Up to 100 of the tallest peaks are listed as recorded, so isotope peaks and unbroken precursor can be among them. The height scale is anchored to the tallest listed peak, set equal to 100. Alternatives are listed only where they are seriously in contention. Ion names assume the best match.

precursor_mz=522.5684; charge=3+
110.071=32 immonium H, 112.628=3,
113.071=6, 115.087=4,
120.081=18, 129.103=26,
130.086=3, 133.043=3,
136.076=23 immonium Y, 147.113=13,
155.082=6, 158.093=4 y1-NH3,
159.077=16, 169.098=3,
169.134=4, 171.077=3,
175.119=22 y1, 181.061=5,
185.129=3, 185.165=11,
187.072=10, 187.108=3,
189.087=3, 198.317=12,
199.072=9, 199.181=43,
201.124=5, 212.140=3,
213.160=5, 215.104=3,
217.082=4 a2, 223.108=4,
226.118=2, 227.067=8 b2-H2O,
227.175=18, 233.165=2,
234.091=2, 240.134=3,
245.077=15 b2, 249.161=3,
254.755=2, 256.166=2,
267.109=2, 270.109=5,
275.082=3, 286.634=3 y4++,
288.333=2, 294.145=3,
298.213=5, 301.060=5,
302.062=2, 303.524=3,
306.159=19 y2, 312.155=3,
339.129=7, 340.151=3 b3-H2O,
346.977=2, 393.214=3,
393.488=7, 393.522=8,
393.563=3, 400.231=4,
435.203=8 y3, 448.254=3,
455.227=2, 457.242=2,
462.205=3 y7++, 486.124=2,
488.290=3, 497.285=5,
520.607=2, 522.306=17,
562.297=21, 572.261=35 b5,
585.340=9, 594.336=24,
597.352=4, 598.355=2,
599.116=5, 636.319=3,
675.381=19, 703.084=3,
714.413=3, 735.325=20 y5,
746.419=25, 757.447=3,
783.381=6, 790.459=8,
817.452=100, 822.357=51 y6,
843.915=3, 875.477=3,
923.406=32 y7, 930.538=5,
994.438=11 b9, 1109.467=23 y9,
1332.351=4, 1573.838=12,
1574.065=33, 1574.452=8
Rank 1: EDLVDATSYHEMR, probability 99%
Mods: none
From protein: Lysine--tRNA ligase (A0A3Q0KK01)
Protein positions: 28-40
Organism: Schistosoma mansoni
Stretches of unproven order: E1-D2, L3-V4

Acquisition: The sample was obtained from Schistosoma mansoni. Recorded for this sample: material: esophageal fragment; time: adult, 45 days after mouse infection. Digestion was done with trypsin.